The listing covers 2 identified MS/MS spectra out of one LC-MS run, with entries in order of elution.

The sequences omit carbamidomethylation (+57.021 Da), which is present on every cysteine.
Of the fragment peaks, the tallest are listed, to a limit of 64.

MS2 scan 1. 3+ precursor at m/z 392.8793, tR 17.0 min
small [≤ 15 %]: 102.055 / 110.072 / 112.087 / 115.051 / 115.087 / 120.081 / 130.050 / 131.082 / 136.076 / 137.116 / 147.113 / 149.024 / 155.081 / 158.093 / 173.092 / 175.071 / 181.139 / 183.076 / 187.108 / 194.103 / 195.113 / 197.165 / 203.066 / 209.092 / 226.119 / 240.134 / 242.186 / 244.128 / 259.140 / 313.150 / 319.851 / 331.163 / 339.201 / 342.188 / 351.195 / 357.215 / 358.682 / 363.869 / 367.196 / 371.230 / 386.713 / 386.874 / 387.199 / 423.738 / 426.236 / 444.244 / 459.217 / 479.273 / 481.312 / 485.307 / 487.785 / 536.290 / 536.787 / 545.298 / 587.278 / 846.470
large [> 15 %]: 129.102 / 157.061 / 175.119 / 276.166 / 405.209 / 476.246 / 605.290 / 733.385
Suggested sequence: SDKLKEAETR, 0.99
Precursor neutral mass: 1175.616 Da
Fragment ions: 175.119: y1 | 276.166: y2 | 405.209: y3 | 476.246: y4 | 605.290: y5 | 733.385: y6 | 367.196: y6++ | 846.470: y7 | 423.738: y7++ | 487.785: y8++ | 545.298: y9++ | 363.869: y9+++ | 203.066: b2 | 331.163: b3 | 444.244: b4 | 351.195: b6++ | 386.713: b7++ | 158.093: y1-NH3 | 259.140: y2-NH3 | 194.103: y3-H2O++ | 459.217: y4-NH3 | 587.278: y5-H2O | 358.682: y6-NH3++ | 479.273: y8-NH3++ | 536.290: y9-H2O++ | 536.787: y9-NH3++ | 313.150: b3-H2O | 426.236: b4-H2O | 342.188: b6-H2O++ | 175.071: a2 | 386.874: prec-H2O+++ | 387.199: prec-NH3+++ | 242.186: internal KL | 244.128: internal DK | 357.215: internal DKL | 371.230: internal LKE | 485.307: internal DKLK | 102.055: imm(E) | 112.087: imm(R-NH3)

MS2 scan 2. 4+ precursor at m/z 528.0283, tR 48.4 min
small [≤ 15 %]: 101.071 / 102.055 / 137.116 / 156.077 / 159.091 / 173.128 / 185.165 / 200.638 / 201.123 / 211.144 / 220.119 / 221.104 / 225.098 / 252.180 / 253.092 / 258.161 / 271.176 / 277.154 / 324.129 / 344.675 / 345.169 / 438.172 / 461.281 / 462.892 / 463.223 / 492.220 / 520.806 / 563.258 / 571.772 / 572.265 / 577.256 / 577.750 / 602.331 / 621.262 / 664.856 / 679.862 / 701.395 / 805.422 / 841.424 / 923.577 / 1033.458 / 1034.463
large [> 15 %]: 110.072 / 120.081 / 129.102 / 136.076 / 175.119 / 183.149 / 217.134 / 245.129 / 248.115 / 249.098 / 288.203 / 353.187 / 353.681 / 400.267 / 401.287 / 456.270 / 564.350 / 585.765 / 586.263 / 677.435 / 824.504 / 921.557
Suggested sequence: QHKDELNADHPFIYIIR, 0.99
Precursor neutral mass: 2108.084 Da
Fragment ions: 175.119: y1 | 288.203: y2 | 401.287: y3 | 564.350: y4 | 677.435: y5 | 824.504: y6 | 921.557: y7 | 461.281: y7++ | 679.862: y11++ | 271.176: y2-NH3 | 248.115: b2-H2O | 249.098: b2-NH3 | 492.220: b4-NH3 | 621.262: b5-NH3 | 1034.463: b9-NH3 | 585.765: b10-H2O++ | 586.263: b10-NH3++ | 101.071: a1 | 217.134: internal PF-CO | 225.098: internal DH-CO | 245.129: internal PF | 253.092: internal DH | 277.154: internal IY | 324.129: internal ADH | 438.172: internal NADH | 102.055: imm(E) | 110.072: imm(H) | 120.081: imm(F) | 136.076: imm(Y)

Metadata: Species: Homo sapiens. The study combines limited proteolysis with SILAC to find proteins whose conformation differs between the non-tumorigenic breast epithelial cell line MCF-10A and the breast cancer cell line MCF-7. Lysates from the two labelled cell lines were mixed and digested either with proteinase K then trypsin, or with trypsin alone. MCF-7 versus MCF-7 mixes served as a null control. Sample conditions: material: cell lysate; method: SILAC, Q Exactive; silac pair: MCF-10A vs MCF-7. The technique used to fragment the peptides was HCD.